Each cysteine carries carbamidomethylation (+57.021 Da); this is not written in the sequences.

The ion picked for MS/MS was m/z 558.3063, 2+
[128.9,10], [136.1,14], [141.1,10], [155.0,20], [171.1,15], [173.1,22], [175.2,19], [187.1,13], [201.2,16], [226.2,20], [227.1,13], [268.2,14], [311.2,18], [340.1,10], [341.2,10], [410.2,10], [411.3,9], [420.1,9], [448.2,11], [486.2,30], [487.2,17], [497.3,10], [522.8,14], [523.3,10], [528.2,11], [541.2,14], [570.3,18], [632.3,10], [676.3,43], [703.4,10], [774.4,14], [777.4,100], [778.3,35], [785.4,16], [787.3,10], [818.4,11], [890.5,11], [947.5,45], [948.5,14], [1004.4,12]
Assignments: 141.1 = a2; 175.2 = y1; 226.2 = b3; 311.2 = a4; 522.8 = y10 2+; 676.3 = y6; 777.4 = y7; 778.3 = y7 isotope; 890.5 = y8; 947.5 = y9; 948.5 = y9 isotope
Peptide: APGITSVVSER
Match confidence: secure
Mods: none
Chemical formula: C47H82N14O17
Calculated monoisotopic mass: 1114.5982 Da
Error: -0.2 ppm
Cleavages seen: 6 of 10
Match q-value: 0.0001
Source protein: Dynamin N-terminal domain-containing protein (Tery_1897, Q114C2)
Residues: 45-55
Measured neutral mass: 1114.598 Da
Order taken from the database: S6-E10

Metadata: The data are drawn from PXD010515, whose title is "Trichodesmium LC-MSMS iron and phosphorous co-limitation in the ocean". Material from Trichodesmium erythraeum IMS101 was analysed. Sample conditions: strain: IMS101. Digestion of the proteins employed trypsin. Data were collected on Orbitrap Fusion. Fragments were measured at unit resolution, so match them within 0.5 m/z.